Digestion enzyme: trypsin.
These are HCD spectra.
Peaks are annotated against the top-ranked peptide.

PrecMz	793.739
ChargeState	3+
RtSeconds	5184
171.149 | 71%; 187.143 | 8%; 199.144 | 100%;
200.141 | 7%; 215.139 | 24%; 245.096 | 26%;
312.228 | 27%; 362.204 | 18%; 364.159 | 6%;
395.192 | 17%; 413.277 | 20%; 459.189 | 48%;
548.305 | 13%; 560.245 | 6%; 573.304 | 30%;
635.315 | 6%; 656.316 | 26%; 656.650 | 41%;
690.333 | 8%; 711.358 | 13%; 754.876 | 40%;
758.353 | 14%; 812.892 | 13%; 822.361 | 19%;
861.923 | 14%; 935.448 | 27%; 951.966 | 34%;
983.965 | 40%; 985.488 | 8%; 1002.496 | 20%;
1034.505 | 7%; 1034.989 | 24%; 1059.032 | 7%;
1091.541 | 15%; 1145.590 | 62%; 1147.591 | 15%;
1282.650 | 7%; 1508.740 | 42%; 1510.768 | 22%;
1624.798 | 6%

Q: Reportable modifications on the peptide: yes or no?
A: Yes, it is modified: oxidation on M6.

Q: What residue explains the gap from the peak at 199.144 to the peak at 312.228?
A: A gap of 113.084 fits leucine or isoleucine (L/I), residue mass 113.084.

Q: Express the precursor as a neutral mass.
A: The neutral mass is 2378.195 Da, from (m/z − 1.00728) × 3.

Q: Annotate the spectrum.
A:
m/z 199.144: b2+
m/z 171.149: a2+
m/z 1145.590: y10+
m/z 459.189: internal PM(+15.99)VD
m/z 1508.740: y13+
m/z 983.965: y17++
m/z 754.876: y13++
m/z 951.966: y17-CH4SO++
m/z 573.304: y10++
m/z 312.228: b3+
m/z 935.448: y8+
m/z 245.096: internal PM(+15.99)
m/z 215.139: internal IT
m/z 1002.496: y18-CH4SO++
m/z 413.277: b4+
m/z 362.204: y3+
m/z 861.923: y15++
m/z 548.305: y5+
m/z 711.358: y6+
m/z 187.143: internal IT-CO
m/z 1282.650: y11+
m/z 1034.505: y18++
m/z 364.159: internal PEH

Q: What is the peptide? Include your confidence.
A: VVITPM(+15.99)VDPEHPLSHYSVSQK (secure, 99%)

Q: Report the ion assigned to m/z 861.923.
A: m/z 861.923 is labelled y15++, which refers to the last 15 residues (VDPEHPLSHYSVSQK), charge 2+.